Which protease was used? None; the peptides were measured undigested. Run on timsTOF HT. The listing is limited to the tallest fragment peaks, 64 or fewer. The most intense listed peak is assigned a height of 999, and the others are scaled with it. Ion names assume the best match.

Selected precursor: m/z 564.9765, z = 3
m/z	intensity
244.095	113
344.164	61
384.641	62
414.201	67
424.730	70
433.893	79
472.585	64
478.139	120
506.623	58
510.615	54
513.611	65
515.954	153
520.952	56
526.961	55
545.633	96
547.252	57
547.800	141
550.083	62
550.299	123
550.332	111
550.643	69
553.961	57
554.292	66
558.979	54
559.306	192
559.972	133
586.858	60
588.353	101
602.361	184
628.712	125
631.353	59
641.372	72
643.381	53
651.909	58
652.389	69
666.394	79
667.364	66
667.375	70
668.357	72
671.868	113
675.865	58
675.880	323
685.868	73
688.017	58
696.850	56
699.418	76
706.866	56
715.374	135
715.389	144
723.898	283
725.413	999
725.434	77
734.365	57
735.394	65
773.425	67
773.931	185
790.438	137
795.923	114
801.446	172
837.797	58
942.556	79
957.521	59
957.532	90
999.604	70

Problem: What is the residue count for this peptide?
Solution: It has 16 residues.

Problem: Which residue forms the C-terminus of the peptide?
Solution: E (glutamate).

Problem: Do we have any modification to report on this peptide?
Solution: No, none.

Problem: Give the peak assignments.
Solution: 725.413: y14++ | 675.880: y13++ | 723.898: b14++ | 559.306: precursor-NH3+++ | 801.446: y7 | 547.800: y10++ | 715.374: b14-NH3++ | 244.095: b2 | 957.532: y9 | 414.201: b4 | 773.425: b15++ | 667.364: b13++ | 631.353: y12-H2O++ | 526.961: y15+++ | 558.979: precursor-H2O+++

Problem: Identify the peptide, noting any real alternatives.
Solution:
  NEVAGKHGVGRIDIVE - 0.99